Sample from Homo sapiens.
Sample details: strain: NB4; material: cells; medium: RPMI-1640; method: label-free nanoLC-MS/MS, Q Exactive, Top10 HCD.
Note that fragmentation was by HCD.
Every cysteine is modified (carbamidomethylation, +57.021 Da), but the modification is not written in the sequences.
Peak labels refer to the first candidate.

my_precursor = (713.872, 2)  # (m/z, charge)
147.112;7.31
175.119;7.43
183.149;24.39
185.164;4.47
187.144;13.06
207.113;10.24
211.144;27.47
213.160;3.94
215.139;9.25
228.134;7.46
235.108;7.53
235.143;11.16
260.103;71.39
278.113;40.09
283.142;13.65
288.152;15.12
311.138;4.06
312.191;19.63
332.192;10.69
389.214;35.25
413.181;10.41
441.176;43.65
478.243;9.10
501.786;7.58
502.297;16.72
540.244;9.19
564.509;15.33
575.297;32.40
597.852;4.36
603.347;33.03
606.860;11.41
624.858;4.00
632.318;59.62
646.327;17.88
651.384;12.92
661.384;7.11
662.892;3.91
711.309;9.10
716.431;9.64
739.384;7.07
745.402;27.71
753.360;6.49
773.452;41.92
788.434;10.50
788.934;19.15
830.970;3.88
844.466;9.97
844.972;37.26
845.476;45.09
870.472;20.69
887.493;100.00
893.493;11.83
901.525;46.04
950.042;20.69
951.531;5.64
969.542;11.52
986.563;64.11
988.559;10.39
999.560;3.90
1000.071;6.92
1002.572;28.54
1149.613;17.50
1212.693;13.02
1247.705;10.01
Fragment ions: y1 +K 147.112, y3 +GQ 332.192, y4 +G 389.214, y5 +L 502.297, y6 +T 603.347, y7 +L 716.431, y8 +G 773.452, y9 +N 887.493, y10 +V 986.563, b2 +[Carbamyl]-SF 278.113, b3 +Y 441.176, b4 +V 540.244, b6 +NG 711.309, y9-NH3 870.472, y10-NH3 969.542, b2-H2O 260.103, a3 413.181, int. LT-CO 187.144, int. LT 215.139, int. LGG 228.134, int. FY-CO 283.142, int. FY 311.138
Candidate: [Carbamyl]-SFYVNGLTLGGQK
Conf.: firm
Formula: C64H99N17O20
Share of listed intensity explained: 47%
Cleavages seen: 10 of 12
Neutral mass: 1425.729 Da